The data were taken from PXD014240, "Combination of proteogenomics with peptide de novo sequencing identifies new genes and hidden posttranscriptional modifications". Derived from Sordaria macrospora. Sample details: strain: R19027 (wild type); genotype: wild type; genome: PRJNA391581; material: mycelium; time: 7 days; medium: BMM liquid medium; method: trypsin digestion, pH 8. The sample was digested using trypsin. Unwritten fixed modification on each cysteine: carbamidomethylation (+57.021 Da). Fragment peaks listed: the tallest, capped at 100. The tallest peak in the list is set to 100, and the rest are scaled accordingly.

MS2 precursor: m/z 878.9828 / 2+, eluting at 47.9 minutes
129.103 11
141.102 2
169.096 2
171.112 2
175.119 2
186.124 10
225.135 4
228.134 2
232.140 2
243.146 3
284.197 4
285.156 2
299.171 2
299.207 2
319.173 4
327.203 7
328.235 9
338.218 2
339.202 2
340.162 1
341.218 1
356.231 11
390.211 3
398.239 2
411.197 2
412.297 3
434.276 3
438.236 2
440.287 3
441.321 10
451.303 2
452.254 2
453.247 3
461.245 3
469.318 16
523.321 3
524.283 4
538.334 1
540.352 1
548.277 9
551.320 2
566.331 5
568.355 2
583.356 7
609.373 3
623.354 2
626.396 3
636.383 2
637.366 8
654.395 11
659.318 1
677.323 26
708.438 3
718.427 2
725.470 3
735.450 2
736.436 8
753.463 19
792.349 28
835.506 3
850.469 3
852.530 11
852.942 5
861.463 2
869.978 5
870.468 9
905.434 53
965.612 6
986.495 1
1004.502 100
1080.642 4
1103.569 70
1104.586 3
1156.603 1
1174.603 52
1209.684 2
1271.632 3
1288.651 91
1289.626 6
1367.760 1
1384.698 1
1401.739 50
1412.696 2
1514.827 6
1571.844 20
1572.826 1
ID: GKGLLNAVVIDESAASGR
Estimated confidence: 0.99
PTMs: none
Formula: C74H129N23O26
Monoisotopic mass: 1755.9479 Da
Matched intensity: 90%
Cleavages seen: 17 of 17
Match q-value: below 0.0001
From protein: Ornithine aminotransferase (SMACR_02234, A0A8S8ZBE3)
Protein's organism: Sordaria macrospora
Fragment matches:
| m/z | ion |
|---|---|
| 175.119 | y1 |
| 232.140 | y2 |
| 319.173 | y3 |
| 390.211 | y4 |
| 461.245 | y5 |
| 548.277 | y6 |
| 677.323 | y7 |
| 792.349 | y8 |
| 905.434 | y9 |
| 1004.502 | y10 |
| 1103.569 | y11 |
| 1174.603 | y12 |
| 1288.651 | y13 |
| 1401.739 | y14 |
| 1514.827 | y15 |
| 1571.844 | y16 |
| 850.469 | y17++ |
| 186.124 | b2 |
| 243.146 | b3 |
| 356.231 | b4 |
| 469.318 | b5 |
| 583.356 | b6 |
| 654.395 | b7 |
| 753.463 | b8 |
| 852.530 | b9 |
| 965.612 | b10 |
| 1080.642 | b11 |
| 1209.684 | b12 |
| 1367.760 | b14 |
| 659.318 | y7-H2O |
| 986.495 | y10-H2O |
| 1156.603 | y12-H2O |
| 1271.632 | y13-NH3 |
| 1384.698 | y14-NH3 |
| 169.096 | b2-NH3 |
| 225.135 | b3-H2O |
| 338.218 | b4-H2O |
| 339.202 | b4-NH3 |
| 451.303 | b5-H2O |
| 566.331 | b6-NH3 |
| 636.383 | b7-H2O |
| 637.366 | b7-NH3 |
| 735.450 | b8-H2O |
| 736.436 | b8-NH3 |
| 835.506 | b9-NH3 |
| 328.235 | a4 |
| 441.321 | a5 |
| 626.396 | a7 |
| 725.470 | a8 |
| 869.978 | parent-H2O++ |
| 870.468 | parent-NH3++ |
| 171.112 | int(GL) |
| 228.134 | int(LN) |
| 284.197 | int(GLL) |
| 285.156 | int(NAV) |
| 299.171 | int(LNA) |
| 299.207 | int(KGL) |
| 341.218 | int(LLN) |
| 398.239 | int(GLLN) |